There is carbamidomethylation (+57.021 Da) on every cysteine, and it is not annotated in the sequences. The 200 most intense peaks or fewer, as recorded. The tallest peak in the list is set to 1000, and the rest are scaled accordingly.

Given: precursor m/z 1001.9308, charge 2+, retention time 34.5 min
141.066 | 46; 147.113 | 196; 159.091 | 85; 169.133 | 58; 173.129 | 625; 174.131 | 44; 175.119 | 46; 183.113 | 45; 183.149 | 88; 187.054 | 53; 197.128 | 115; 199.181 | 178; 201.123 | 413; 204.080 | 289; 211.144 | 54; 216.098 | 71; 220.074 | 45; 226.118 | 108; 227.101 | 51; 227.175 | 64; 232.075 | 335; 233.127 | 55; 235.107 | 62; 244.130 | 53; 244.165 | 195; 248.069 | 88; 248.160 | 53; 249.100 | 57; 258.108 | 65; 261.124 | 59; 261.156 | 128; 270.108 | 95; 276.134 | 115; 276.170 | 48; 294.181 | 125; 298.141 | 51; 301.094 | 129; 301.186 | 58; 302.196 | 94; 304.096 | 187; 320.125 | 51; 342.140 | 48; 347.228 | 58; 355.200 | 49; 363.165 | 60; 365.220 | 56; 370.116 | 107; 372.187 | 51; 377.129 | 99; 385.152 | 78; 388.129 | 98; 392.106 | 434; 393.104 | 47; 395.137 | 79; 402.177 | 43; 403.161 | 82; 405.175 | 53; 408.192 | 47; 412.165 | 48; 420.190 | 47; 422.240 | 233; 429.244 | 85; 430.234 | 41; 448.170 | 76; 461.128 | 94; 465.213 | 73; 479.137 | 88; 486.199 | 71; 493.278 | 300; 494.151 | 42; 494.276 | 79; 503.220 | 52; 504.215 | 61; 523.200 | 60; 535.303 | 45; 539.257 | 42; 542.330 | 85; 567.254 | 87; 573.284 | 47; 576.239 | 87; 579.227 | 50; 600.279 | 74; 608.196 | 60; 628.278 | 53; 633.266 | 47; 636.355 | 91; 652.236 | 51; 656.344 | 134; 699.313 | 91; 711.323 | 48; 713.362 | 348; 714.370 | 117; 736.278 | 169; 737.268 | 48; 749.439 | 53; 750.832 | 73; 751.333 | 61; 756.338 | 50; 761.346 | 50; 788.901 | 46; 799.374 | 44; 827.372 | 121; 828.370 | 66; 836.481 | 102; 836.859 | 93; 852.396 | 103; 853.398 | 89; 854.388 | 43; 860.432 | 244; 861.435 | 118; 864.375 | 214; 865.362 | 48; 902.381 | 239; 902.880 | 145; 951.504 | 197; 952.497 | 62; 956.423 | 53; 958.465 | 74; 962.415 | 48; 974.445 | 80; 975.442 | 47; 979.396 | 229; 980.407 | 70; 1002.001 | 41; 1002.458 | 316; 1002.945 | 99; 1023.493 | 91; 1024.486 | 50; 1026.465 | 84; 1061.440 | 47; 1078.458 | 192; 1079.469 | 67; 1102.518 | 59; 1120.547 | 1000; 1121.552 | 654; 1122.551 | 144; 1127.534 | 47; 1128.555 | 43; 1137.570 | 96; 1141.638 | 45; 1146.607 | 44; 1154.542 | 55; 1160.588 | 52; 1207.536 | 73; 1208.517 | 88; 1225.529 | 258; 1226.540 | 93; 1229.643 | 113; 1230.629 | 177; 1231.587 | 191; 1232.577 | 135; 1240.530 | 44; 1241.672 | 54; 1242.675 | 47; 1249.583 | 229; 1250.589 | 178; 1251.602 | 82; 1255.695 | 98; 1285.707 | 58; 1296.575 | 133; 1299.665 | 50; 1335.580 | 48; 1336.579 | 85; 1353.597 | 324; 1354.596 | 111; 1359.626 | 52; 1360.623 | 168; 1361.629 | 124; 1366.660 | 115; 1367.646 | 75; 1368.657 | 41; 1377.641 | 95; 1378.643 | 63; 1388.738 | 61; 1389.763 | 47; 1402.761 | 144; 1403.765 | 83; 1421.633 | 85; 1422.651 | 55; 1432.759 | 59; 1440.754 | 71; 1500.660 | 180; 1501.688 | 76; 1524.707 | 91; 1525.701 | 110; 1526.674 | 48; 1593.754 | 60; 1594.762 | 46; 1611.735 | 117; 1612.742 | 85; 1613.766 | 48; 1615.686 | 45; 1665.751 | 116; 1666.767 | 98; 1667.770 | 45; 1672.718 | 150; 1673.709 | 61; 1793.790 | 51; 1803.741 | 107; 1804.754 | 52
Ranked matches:
- CACSFQEPYFGYAGAFK 99%
Chemical formula: C92H123N21O26S2
Precursor error: +4.0 ppm
Intensity explained: 36%
Backbone bonds with an ion: 15 of 16
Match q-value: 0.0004
Neutral mass: 2001.847 Da
Order not fixed by the main ion series: C1-A2
Peaks accounted for: 147.113 y1+, 204.080 a2+, 232.075 b2+, 276.134 internal-GAF, 276.170 y2-H2O+, 294.181 y2+, 363.165 internal-SFQ, 365.220 y3+, 377.129 internal-CSF-H2O, 392.106 b3+, 395.137 internal-CSF, 405.175 internal-FQE, 408.192 internal-PYF, 422.240 y4+, 461.128 b4-H2O+, 465.213 internal-PYFG, 479.137 b4+, 493.278 y5+, 523.200 internal-CSFQ, 608.196 b5-H2O+, 628.278 internal-PYFGY, 656.344 y6+, 699.313 internal-PYFGYA, 713.362 y7+, 714.370 y7+ 13C, 860.432 y8+, 861.435 y8+ 13C, 1023.493 y9+, 1120.547 y10+, 1121.552 y10+ 13C, 1122.551 y10+ 13C2, 1231.587 y11-H2O+, 1249.583 y11+, 1250.589 y11+ 13C, 1251.602 y11+ 13C2, 1359.626 y12-H2O+, 1360.623 y12-NH3+, 1361.629 y12-NH3+ 13C, 1377.641 y12+, 1378.643 y12+ 13C, 1524.707 y13+, 1525.701 y13+ 13C, 1593.754 y14-H2O+, 1594.762 y14-H2O+ 13C, 1611.735 y14+, 1612.742 y14+ 13C

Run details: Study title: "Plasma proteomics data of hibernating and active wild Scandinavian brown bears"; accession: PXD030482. Species: Ursus arctos arctos. Recorded for this sample: material: blood plasma (EDTA); extract: 50K MWCO filter permeate. Protease: trypsin. Instrument and fragmentation method: Q Exactive HF, HCD.